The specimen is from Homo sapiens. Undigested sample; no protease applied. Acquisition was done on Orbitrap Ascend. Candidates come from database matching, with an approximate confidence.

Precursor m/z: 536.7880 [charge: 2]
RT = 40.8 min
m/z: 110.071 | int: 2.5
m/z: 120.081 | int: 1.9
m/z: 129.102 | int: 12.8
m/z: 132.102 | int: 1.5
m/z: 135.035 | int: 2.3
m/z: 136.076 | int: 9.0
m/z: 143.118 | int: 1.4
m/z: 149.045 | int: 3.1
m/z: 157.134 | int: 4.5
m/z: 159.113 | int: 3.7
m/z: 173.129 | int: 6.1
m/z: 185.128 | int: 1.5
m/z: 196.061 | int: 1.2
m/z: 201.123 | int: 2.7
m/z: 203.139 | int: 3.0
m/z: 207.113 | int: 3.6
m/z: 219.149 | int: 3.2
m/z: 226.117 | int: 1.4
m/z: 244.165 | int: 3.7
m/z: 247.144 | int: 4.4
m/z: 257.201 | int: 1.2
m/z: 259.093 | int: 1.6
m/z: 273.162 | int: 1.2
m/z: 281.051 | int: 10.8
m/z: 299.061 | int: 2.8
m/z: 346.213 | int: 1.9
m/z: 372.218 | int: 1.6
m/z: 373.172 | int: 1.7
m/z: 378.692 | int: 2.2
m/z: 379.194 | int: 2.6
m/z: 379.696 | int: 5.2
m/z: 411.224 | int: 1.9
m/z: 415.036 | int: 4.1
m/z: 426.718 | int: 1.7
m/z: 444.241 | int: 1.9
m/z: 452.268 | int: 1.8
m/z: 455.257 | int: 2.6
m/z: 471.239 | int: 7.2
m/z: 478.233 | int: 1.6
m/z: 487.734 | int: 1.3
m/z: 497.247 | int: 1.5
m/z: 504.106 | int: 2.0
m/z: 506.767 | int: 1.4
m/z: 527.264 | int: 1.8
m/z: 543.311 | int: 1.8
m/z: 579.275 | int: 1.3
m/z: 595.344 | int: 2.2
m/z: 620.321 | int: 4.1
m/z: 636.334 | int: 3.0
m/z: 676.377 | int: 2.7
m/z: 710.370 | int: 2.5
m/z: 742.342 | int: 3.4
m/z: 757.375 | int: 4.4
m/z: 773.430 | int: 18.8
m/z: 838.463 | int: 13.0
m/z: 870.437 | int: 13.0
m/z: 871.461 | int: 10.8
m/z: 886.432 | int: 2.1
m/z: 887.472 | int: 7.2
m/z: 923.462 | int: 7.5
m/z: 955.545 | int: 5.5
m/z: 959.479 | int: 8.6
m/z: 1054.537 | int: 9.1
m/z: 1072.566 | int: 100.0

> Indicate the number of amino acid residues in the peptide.
Length: 9 residues.

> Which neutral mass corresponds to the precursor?
1071.561 Da, i.e. (m/z − 1.00728) × 2.

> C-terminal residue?
It is leucine or isoleucine (L/I).

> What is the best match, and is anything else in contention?
YAKDYTKAL [0.99]

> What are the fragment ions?
132.102  y1
136.076  immonium Y
185.128  y2-H2O
203.139  y2
207.113  a2
411.224  y7-NH3²⁺
426.718  b7-H2O²⁺
455.257  y8²⁺
471.239  b8²⁺
478.233  b4
595.344  y5
710.370  y6
742.342  b6
838.463  y7
870.437  b7
923.462  b8-H2O
1072.566  p

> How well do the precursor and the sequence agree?
m/z (calc) = 536.7873; error = +1.3 ppm.

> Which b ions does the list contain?
b4, b6, b7 and b8.

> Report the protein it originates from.
Trafficking protein particle complex subunit 11 (TRAPPC11, Q7Z392), residues 465 to 473.